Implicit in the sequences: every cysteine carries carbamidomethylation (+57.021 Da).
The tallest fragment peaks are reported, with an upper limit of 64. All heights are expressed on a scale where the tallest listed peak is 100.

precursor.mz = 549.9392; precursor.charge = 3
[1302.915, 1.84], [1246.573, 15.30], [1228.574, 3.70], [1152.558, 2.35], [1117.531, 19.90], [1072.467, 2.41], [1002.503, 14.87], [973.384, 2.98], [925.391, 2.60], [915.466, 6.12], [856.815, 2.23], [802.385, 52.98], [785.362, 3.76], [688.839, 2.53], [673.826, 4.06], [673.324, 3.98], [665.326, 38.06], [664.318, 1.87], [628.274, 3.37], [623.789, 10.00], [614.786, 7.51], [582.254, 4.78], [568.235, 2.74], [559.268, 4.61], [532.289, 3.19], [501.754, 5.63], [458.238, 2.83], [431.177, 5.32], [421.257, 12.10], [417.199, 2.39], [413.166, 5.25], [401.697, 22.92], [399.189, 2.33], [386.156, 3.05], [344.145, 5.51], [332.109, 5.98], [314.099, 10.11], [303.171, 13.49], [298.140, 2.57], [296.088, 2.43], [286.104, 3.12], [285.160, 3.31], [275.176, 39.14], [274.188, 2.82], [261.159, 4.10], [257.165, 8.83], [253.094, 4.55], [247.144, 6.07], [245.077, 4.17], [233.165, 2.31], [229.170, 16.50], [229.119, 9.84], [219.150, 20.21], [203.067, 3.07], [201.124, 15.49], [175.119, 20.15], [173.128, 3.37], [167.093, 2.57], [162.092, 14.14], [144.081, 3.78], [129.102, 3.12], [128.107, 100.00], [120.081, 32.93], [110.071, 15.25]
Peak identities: 175.119 = y1 +R; 274.188 = y2 +V; 421.257 = y3 +F; 665.326 = y5 +DE; 802.385 = y6 +H; 401.697 = y6^2; 915.466 = y7 +I; 458.238 = y7^2; 1002.503 = y8 +S; 501.754 = y8^2; 1117.531 = y9 +D; 559.268 = y9^2; 1246.573 = y10 +E; 623.789 = y10^2; 673.324 = y11^2 +V; 303.171 = b2 +[Acetyl]-LF; 532.289 = y4-H2O; 785.362 = y6-NH3; 614.786 = y10-H2O^2; 664.318 = y11-H2O^2; 285.160 = b2-H2O; 128.107 = a1; 275.176 = a2; 173.128 = internal SI-CO; 201.124 = internal SI; 203.067 = internal DS; 219.150 = internal FV-CO; 229.119 = internal VE; 245.077 = internal ED; 247.144 = internal FV; 253.094 = internal HD; 314.099 = internal EDS-H2O; 332.109 = internal EDS; 344.145 = internal VED; 431.177 = internal VEDS; 110.071 = immonium H; 120.081 = immonium F; 673.826 = y11^2 13C
Candidate peptides:
1. [Acetyl]-LFVEDSIHDEFVR, confident
Mods: acetylation on the N-terminus
Formula: C75H110N18O24
Theoretical neutral mass: 1646.7940 Da
Precursor error: +1.1 ppm
Matched intensity: 84%
Backbone bonds with an ion: 10 of 12
Source protein: Cytosolic 10-formyltetrahydrofolate dehydrogenase (ALDH1L1, O75891)
Residues: 713-725
Residues whose order the peaks leave open: L1-F2, D9-E10

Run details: Derived from Homo sapiens. Recorded for this sample: clinical group: histologically normal; time: adult; material: liver; extract: SDS-PAGE gel protein fractionation; method: gel fractionation, LTQ Orbitrap Elite; fraction: 06. Digestion protease: trypsin. Fragmentation mode: HCD.